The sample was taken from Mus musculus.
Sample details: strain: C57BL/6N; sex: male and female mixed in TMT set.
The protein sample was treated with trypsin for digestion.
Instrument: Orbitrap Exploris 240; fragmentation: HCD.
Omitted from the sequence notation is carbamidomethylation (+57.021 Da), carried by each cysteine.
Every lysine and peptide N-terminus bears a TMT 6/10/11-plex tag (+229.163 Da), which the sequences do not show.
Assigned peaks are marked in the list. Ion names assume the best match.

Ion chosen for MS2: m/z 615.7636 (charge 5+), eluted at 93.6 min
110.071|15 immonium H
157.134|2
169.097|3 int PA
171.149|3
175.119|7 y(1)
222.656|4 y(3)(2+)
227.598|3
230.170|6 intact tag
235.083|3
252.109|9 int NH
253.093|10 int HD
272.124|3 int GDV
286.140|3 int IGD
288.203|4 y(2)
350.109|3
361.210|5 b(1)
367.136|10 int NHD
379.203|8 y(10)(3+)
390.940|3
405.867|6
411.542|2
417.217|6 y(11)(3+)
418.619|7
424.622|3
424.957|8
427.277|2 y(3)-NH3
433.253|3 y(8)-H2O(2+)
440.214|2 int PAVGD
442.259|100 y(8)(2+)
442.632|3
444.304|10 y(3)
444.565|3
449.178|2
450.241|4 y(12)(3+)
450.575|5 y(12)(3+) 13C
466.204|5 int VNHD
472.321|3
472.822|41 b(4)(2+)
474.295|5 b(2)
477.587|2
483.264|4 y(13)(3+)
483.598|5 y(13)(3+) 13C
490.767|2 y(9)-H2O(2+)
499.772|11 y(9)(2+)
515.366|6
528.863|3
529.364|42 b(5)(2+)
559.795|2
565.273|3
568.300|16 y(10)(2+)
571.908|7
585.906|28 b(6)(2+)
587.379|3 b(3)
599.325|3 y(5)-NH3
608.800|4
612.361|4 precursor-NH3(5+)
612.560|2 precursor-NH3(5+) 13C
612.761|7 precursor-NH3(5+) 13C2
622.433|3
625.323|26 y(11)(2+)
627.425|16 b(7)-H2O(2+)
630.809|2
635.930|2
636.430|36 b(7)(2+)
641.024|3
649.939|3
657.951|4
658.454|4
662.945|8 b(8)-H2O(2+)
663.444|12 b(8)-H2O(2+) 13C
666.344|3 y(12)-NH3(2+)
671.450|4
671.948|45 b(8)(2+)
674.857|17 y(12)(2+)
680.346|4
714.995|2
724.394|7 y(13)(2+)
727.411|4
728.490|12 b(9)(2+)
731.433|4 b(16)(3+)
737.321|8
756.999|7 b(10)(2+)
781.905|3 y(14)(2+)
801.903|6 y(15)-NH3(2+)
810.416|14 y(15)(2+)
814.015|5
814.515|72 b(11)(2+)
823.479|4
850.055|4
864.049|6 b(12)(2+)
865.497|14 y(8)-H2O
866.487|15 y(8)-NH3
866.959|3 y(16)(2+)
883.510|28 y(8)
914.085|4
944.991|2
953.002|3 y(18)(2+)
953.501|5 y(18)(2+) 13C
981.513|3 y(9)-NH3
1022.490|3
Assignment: MIIKLITAIGDVVNHDPAVGDRLR
Confidence in the match: 99%
Chemical formula: C131[13C]8H238N36[15N]2O37S; Share of listed intensity explained: 84%; Backbone bonds with an ion: 19 of 23; Source protein: Glycogen phosphorylase, muscle form (Pygm, Q9WUB3); Species: Mus musculus; Precursor neutral mass: 3073.782 Da; Residues whose order the peaks leave open: P17-D21